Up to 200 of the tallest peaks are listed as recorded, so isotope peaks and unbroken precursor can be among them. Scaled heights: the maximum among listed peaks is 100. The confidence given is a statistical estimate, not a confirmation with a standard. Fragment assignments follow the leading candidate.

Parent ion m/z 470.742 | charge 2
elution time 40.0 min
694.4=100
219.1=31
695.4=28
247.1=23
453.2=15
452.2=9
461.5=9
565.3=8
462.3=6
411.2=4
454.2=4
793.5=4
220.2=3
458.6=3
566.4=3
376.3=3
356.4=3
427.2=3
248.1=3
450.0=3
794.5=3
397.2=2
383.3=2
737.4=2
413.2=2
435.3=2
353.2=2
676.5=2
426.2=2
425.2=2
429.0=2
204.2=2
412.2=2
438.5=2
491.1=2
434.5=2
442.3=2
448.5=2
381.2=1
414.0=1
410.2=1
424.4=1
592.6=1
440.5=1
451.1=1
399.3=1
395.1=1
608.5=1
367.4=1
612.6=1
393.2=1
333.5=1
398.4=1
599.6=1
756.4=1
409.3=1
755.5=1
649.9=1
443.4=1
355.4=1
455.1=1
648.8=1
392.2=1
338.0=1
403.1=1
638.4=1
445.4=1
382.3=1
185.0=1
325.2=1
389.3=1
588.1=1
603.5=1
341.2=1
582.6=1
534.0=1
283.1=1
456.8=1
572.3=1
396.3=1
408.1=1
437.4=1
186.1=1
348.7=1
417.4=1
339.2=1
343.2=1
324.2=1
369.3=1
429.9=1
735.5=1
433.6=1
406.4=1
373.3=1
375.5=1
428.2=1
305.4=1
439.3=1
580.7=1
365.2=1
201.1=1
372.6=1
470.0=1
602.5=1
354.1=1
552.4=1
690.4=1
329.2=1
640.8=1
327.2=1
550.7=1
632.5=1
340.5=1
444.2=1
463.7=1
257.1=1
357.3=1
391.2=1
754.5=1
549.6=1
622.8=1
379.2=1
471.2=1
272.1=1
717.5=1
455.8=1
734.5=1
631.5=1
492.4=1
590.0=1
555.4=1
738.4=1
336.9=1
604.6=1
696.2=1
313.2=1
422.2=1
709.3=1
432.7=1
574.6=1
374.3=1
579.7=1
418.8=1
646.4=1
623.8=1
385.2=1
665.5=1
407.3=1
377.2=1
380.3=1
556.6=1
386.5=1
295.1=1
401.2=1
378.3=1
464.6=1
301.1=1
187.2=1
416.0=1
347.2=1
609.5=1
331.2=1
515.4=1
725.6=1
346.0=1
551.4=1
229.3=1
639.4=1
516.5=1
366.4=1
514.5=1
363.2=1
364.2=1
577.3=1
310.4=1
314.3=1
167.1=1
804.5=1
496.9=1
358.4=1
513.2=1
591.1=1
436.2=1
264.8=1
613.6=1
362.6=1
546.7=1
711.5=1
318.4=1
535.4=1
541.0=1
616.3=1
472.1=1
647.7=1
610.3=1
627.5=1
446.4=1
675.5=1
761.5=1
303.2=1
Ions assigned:
| m/z | ion |
|---|---|
| 219.1 | a2 |
| 247.1 | b2 |
| 376.3 | b3 |
| 377.2 | b3 isotope |
| 397.2 | y7^2 |
| 461.5 | prec-H2O^2 |
| 565.3 | y5 |
| 566.4 | y5 isotope |
| 676.5 | y6-H2O |
| 694.4 | y6 |
| 695.4 | y6 isotope |
| 737.4 | b6 |
| 738.4 | b6 isotope |
| 793.5 | y7 |
Proposed peptide: FVEDFVGK (99%)
PTMs: none
Chemical formula: C45H65N9O13
Calculated mass: 939.4702 Da
Cleavages seen: 4 of 7
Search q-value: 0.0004
Observed mass: 939.469 Da
Order not fixed by the main ion series: D4-V6, G7-K8

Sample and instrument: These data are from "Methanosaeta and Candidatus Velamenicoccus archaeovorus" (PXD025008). The sample: run type: fraction series; organism: Methanosaeta and Candidatus Velamenicoccus archaeovorus (enrichment culture); material: cells; medium: methanogenic medium with limonene as carbon source; fraction: gel slice 01. Protease for the digest: trypsin. Data were collected with CID fragmentation on LTQ Orbitrap Velos. Low-resolution MS/MS; allow 0.5 m/z on fragment masses.